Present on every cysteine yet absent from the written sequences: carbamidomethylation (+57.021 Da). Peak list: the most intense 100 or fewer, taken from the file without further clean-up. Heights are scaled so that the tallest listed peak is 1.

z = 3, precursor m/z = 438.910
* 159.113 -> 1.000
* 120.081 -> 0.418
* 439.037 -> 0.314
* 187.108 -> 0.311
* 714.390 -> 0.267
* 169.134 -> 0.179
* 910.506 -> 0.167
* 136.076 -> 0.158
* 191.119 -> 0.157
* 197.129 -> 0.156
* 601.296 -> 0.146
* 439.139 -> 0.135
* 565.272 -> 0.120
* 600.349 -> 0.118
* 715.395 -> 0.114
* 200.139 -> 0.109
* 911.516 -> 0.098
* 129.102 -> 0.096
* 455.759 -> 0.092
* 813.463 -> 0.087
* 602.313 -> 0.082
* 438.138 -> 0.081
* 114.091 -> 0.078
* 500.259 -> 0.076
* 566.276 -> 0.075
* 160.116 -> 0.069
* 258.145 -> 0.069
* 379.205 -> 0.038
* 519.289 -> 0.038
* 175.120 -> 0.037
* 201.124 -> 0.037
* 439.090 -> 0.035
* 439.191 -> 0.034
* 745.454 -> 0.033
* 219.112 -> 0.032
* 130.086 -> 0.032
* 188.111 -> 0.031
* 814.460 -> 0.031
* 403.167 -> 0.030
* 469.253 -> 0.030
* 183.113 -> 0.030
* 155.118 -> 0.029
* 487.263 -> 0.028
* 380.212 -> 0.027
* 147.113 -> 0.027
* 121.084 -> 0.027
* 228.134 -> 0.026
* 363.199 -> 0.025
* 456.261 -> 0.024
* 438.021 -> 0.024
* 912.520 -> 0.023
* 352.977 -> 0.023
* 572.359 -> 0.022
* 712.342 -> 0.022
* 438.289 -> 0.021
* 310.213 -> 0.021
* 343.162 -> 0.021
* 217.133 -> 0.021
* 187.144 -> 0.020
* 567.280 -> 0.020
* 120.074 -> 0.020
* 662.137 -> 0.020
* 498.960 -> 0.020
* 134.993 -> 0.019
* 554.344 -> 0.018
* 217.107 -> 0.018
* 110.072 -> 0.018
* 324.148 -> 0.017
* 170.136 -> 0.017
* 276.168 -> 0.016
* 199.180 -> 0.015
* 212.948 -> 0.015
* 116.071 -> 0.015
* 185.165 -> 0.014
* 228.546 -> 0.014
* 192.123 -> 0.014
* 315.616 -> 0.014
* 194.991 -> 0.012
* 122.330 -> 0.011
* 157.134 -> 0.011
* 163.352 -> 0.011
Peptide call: SVAFPVLTHSTR
Confidence in the match: secure, 99%
Modified residues: none | Elemental formula: C59H95N17O17 | Intensity explained: 59% | Bonds covered: 9 of 11 | Organism: Homo sapiens | Order not shown by the fragments: S1-V2, L7-T8
Fragment annotation:
immonium H	110.072
immonium F	120.081
immonium F isotope	121.084
a2	159.113
a2 isotope	160.116
internal PV-CO	169.134
internal PV-CO isotope	170.136
y1	175.120
b2	187.108
b2 isotope	188.111
internal AF-CO	191.119
internal AF-CO isotope	192.123
internal PV	197.129
internal AF	219.112
b3	258.145
y2	276.168
internal PVL	310.213
y3	363.199
y8^2+	455.759
y8^2+ isotope	456.261
y4	500.259
y6	714.390
y6 isotope	715.395
y7	813.463
y7 isotope	814.460
y8	910.506
y8 isotope	911.516
y8 2nd isotope	912.520

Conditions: The biological material was derived from Homo sapiens. Fragmentation used: HCD.